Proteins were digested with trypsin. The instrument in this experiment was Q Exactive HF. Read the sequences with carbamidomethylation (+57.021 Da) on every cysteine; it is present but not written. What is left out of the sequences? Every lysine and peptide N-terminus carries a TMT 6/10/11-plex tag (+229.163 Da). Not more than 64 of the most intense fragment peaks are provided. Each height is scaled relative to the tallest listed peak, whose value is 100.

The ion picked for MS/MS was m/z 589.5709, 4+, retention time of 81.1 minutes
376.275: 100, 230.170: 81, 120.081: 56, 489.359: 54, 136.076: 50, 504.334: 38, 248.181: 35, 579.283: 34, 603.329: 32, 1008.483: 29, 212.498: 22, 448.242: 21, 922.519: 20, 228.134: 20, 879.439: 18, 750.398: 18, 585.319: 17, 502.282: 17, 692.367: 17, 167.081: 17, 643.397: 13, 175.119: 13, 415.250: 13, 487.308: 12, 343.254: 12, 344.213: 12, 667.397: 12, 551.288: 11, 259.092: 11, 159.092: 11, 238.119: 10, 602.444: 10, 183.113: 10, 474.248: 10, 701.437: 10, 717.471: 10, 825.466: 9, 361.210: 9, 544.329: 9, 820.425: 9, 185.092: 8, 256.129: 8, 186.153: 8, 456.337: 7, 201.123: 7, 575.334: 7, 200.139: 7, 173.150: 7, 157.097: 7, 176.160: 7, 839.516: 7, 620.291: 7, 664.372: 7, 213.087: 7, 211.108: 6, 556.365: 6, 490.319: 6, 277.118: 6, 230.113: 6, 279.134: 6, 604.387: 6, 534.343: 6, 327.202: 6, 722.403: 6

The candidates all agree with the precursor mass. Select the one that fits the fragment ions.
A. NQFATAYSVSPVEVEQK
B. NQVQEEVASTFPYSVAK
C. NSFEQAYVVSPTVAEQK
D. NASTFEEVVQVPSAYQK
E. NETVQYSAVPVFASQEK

D (NASTFEEVVQVPSAYQK). Number of matched b and y ions: 3 for A, 2 for B, 3 for C, 12 for D and 2 for E.

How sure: very high
Annotated peaks: y1 = 376.275 | y2 = 504.334 | y3 = 667.397 | y5 = 825.466 | y6 = 922.519 | b1 = 344.213 | b2 = 415.250 | b3 = 502.282 | b4 = 603.329 | b5 = 750.398 | b6 = 879.439 | b7 = 1008.483 | y2-NH3 = 487.308 | y4-NH3++ = 361.210 | a4 = 575.334 | a5 = 722.403 | prec-NH3++++ = 585.319 | int PS-CO = 157.097 | int PS-H2O = 167.081 | int PS = 185.092 | int VQ-CO = 200.139 | int VQ = 228.134 | int PSA-H2O = 238.119 | int PSA = 256.129 | int EE = 259.092 | int FE = 277.118 | int VVQ = 327.202 | immonium F = 120.081 | immonium Y = 136.076 | cleaved tag = 230.170